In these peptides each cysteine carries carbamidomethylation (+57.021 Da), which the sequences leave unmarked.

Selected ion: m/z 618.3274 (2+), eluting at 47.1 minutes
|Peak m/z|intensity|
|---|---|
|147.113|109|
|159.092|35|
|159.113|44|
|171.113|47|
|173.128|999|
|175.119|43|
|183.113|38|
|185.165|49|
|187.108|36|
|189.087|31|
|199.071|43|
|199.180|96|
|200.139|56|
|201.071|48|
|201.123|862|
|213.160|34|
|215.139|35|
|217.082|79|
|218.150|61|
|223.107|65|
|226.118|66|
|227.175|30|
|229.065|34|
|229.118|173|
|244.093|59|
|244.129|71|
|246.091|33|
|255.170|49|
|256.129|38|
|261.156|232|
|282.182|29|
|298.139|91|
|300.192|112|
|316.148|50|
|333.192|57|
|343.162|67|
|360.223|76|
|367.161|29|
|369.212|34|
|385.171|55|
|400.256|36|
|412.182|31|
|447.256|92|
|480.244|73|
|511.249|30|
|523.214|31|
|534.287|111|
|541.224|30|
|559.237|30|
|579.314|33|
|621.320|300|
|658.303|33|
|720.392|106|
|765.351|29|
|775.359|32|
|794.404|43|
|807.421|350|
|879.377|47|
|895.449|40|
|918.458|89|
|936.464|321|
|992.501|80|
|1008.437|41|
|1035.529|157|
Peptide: SLVESVSSSVNK
Probability: 99%
Alternative assignments: none
Modified residues: none
Elemental formula: C51H90N14O21
Calculated monoisotopic mass: 1234.6405 Da
Matched intensity: 74%
Backbone bonds with an ion: 10 of 11
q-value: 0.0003
Order taken from the database: S1-L2
What each peak is:
y1 +K: 147.11
y2 +N: 261.16
y3 +V: 360.22
y4 +S: 447.26
y5 +S: 534.29
y6 +S: 621.32
y7 +V: 720.39
y8 +S: 807.42
y9 +E: 936.46
y10 +V: 1035.53
b2 +SL: 201.12
b3 +V: 300.19
y2-17: 244.13
y9-18: 918.46
b2-18: 183.11
b3-18: 282.18
a2: 173.13
SV-28 internal: 159.11
LV-28 internal: 185.17
SV internal: 187.11
ES-28 internal: 189.09
ES-18 internal: 199.07
LV internal: 213.16
ES internal: 217.08
VE internal: 229.12
VES-18 internal: 298.14
VES internal: 316.15

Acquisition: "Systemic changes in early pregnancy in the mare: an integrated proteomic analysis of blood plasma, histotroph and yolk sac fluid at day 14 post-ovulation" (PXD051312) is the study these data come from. The sample originates from Equus caballus. Proteolysis: trypsin. The fragments were produced by HCD.